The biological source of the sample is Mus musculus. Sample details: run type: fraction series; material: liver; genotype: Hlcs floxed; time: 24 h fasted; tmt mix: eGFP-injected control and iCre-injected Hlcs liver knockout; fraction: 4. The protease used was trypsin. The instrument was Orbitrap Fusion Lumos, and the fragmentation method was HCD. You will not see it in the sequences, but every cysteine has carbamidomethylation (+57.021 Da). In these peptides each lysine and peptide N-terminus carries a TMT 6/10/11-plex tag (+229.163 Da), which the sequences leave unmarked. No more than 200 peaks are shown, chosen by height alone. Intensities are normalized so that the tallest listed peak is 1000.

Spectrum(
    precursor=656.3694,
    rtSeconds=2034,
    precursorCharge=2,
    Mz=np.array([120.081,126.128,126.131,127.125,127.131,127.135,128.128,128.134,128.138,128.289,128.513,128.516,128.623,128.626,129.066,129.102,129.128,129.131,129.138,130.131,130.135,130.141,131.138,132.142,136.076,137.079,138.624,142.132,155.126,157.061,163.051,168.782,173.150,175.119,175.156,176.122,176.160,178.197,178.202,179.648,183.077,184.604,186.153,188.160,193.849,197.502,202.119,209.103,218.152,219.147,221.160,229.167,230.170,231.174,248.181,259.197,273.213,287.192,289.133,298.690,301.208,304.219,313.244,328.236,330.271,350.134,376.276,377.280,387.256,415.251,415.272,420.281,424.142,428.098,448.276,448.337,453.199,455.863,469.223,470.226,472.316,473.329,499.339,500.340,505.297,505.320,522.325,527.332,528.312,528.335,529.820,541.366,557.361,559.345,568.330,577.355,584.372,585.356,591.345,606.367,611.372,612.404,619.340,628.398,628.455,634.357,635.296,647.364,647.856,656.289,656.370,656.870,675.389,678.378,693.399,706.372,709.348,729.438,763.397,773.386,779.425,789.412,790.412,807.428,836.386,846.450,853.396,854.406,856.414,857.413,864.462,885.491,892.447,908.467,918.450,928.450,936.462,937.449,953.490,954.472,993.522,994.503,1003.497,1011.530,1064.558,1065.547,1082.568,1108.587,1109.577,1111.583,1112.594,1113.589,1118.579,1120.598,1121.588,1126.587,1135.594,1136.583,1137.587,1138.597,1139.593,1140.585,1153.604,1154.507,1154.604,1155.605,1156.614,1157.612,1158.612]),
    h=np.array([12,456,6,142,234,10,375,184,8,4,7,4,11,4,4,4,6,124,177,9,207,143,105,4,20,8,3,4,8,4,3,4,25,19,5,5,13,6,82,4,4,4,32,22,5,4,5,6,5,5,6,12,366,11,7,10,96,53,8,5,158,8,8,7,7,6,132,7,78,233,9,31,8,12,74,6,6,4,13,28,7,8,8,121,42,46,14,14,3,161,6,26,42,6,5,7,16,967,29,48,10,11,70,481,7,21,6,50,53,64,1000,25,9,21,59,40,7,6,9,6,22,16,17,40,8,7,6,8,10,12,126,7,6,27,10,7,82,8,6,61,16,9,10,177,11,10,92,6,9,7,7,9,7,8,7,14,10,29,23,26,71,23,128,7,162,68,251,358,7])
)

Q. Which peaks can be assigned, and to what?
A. 376.276 y1; 505.320 y2; 606.367 y3; 693.399 y4; 864.462 y6; 1011.530 y7; 301.208 b1; 448.276 b2; 505.297 b3; 619.340 b4; 706.372 b5; 807.428 b6; 936.462 b7; 675.389 y4-H2O; 790.412 y5-NH3; 846.450 y6-H2O; 993.522 y7-H2O; 994.503 y7-NH3; 789.412 b6-H2O; 918.450 b7-H2O; 273.213 a1; 420.281 a2; 591.345 a4; 678.378 a5; 779.425 a6; 908.467 a7; 647.364 precursor-H2O²⁺; 647.856 precursor-NH3²⁺; 656.370 precursor²⁺; 120.081 Imm-F; 230.170 intact tag; 126.128 tag reporter; 126.131 tag reporter; 127.125 tag reporter; 127.131 tag reporter; 127.135 tag reporter; 128.128 tag reporter; 128.134 tag reporter; 128.138 tag reporter; 129.128 tag reporter; 129.131 tag reporter; 129.138 tag reporter; 130.131 tag reporter; 130.135 tag reporter; 130.141 tag reporter; 131.138 tag reporter; 132.142 tag reporter 13C; 231.174 intact tag 13C; 377.280 y1 13C; 656.870 precursor²⁺ 13C

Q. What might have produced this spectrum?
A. AFGNSTEK
Assignment confidence: 0.99
Alternative assignments: none

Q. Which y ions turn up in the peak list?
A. y1, y2, y3, y4, y6 and y7.